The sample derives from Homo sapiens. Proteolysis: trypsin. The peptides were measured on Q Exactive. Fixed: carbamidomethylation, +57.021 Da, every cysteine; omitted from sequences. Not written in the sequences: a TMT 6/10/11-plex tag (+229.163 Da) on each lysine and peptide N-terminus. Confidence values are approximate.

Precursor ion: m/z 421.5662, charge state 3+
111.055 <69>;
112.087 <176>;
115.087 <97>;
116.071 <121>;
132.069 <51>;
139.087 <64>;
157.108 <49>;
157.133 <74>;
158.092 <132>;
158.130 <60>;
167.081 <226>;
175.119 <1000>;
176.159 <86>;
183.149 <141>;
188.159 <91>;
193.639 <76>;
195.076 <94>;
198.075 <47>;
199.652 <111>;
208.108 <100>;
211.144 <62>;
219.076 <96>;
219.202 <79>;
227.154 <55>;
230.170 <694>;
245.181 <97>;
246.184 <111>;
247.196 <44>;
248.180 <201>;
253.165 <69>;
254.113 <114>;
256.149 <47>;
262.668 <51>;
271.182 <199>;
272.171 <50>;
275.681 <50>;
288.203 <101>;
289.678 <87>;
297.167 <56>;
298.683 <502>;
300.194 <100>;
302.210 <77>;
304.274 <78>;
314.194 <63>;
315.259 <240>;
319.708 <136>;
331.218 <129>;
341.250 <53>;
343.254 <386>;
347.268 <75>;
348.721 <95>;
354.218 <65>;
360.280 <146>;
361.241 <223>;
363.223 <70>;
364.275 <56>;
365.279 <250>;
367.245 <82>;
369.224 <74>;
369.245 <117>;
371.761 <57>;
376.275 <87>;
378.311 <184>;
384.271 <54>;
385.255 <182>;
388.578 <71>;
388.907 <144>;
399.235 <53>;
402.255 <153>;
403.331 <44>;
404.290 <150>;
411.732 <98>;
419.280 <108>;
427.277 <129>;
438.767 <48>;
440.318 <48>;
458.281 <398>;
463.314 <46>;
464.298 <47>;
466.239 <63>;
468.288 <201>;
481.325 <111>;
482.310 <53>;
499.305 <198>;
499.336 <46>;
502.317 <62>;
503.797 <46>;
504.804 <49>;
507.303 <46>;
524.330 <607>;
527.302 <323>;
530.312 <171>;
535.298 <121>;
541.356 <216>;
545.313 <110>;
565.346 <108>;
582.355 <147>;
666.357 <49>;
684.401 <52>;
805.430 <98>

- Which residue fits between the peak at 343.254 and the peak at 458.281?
  Measured gap 115.027 versus residue mass 115.027: a match to aspartate (D).

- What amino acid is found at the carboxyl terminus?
  That is arginine (R).

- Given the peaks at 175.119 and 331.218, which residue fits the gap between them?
  The observed gap, 156.099, agrees with the residue mass of arginine (R), 156.101.

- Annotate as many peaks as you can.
  112.09 -> immonium R-17, 157.11 -> y1-18, 158.09 -> y1-17, 175.12 -> y1, 230.17 -> intact tag, 262.67 -> y4-17(2+), 271.18 -> y4(2+), 314.19 -> y2-17, 315.26 -> a1, 319.71 -> y5(2+), 331.22 -> y2, 343.25 -> b1, 354.22 -> y6-98(2+), 367.25 -> int PIR, 388.91 -> parent-98(3+), 411.73 -> y7-98(2+), 427.28 -> y3-17, 458.28 -> b2, 464.30 -> int PPIR, 524.33 -> y4-17, 527.30 -> b3-98, 541.36 -> y4

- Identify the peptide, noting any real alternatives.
  IDS(ph)PPIRR (secure, 99%)

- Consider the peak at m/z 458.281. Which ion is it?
  For m/z 458.281, the assignment is b2: the first 2 residues (ID), charge 1+.

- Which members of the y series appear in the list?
  y1, y2, y4 and y5.

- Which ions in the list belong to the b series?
  b1 and b2.